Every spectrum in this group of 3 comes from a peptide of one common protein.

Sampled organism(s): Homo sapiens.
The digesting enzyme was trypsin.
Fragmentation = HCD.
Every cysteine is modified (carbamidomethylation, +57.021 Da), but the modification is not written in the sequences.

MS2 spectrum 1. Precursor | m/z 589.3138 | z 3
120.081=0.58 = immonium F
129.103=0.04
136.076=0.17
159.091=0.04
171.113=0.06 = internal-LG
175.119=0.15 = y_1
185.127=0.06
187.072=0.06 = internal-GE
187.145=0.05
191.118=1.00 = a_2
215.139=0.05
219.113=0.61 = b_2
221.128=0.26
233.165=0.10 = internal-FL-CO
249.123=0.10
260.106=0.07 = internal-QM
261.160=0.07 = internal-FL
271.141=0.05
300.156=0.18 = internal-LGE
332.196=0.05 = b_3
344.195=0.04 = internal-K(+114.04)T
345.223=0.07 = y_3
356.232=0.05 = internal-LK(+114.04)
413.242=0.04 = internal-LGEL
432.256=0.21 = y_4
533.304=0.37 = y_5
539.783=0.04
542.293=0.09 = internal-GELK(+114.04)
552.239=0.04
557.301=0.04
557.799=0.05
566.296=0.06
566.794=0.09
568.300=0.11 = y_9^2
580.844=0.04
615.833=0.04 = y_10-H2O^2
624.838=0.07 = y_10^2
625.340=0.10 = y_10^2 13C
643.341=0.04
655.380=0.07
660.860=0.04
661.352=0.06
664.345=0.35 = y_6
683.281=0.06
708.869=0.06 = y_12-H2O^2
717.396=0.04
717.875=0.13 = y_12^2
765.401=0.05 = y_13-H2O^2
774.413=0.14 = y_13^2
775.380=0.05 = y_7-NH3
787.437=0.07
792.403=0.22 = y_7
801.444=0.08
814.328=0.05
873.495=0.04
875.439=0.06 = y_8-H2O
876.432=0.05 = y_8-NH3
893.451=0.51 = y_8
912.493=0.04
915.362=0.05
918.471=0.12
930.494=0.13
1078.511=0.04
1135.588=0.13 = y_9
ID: AFLGELK(+114.04)TQMTSAVR
Match confidence: 0.99

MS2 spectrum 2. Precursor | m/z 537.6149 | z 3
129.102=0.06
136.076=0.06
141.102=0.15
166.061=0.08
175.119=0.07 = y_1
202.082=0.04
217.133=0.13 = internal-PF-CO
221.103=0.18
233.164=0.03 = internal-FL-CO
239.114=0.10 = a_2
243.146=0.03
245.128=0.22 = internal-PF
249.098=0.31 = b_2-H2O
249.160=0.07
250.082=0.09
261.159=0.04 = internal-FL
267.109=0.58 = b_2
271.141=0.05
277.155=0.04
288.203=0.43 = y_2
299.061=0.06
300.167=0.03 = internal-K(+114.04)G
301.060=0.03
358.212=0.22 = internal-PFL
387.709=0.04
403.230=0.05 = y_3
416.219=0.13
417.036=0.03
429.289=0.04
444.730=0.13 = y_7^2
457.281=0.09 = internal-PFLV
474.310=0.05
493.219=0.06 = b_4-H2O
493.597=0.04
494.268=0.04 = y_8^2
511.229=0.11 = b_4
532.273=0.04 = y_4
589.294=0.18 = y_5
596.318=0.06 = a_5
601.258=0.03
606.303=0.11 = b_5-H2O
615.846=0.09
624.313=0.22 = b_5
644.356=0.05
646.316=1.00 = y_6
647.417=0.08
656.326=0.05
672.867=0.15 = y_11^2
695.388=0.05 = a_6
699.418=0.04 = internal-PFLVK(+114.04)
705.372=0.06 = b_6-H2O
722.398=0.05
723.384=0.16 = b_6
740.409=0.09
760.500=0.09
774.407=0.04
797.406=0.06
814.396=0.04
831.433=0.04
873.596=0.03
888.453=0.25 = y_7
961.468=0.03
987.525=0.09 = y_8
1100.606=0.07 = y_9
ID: EHPFLVK(+114.04)GGEDLR
Match confidence: 0.99

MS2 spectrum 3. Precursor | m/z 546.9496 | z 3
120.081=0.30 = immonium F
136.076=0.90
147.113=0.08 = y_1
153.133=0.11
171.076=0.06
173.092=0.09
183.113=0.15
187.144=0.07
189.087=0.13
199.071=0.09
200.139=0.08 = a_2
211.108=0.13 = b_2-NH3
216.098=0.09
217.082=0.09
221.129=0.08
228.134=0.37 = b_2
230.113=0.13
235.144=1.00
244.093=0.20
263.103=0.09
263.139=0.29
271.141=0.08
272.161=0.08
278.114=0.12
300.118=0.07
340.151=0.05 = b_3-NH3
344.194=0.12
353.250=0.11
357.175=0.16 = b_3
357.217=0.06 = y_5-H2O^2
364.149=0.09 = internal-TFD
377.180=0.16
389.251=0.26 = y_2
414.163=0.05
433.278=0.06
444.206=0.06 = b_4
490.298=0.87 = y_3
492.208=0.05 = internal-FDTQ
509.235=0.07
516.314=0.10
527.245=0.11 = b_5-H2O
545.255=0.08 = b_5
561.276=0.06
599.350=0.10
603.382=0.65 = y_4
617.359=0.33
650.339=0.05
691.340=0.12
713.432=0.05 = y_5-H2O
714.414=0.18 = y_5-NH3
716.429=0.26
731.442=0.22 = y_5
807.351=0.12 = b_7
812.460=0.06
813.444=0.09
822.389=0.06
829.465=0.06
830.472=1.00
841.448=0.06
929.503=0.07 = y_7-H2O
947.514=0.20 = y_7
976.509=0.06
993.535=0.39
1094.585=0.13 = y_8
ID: LNESTFDTQITK(+114.04)K
Match confidence: 0.95

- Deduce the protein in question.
  DNA-dependent protein kinase catalytic subunit (PRKDC, P78527).